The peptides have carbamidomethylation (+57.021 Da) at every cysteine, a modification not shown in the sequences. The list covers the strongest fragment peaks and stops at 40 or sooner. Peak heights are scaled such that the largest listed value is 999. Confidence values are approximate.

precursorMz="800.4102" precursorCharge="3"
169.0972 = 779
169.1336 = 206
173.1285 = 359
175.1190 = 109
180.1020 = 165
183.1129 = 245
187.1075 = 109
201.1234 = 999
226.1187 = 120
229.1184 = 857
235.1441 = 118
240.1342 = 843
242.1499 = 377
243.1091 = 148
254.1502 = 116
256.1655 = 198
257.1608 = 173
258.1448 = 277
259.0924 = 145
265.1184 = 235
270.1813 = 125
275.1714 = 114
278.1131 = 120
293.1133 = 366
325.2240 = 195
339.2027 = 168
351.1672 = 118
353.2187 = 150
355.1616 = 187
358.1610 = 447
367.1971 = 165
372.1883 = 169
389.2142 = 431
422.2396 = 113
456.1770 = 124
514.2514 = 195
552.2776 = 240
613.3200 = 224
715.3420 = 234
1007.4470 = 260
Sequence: VQ(+0.98)EVGVLQPAAISVYEYYNQK
Certainty: high
Lower-ranked matches: n/a
Formula: C110H167N25O35
Calculated monoisotopic mass: 2398.2056 Da
Intensity explained: 80%
Bond coverage: 9 of 20
Observed mass: 2398.209 Da
Ions assigned:
internal PA 169.0972
internal SV 187.1075
a2 201.1234
internal QP 226.1187
b2 229.1184
internal PAA 240.1342
internal LQ 242.1499
internal NQ 243.1091
internal VGV 256.1655
y2-H2O 257.1608
y2-NH3 258.1448
internal Q(+0.98)E 259.0924
internal YE-CO 265.1184
internal GVL 270.1813
y2 275.1714
internal YN 278.1131
internal YE 293.1133
internal LQP 339.2027
internal PAAI 353.2187
b3 358.1610
y3-NH3 372.1883
y3 389.2142
internal YEY 456.1770
b5 514.2514
y4 552.2776
b6 613.3200
y5 715.3420
y7 1007.4470

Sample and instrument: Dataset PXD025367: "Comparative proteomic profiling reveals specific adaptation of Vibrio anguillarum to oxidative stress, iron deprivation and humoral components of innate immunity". The sample: organism: Vibrio anguillarum. The protease here was trypsin. Instrument and fragmentation method: Q Exactive, HCD.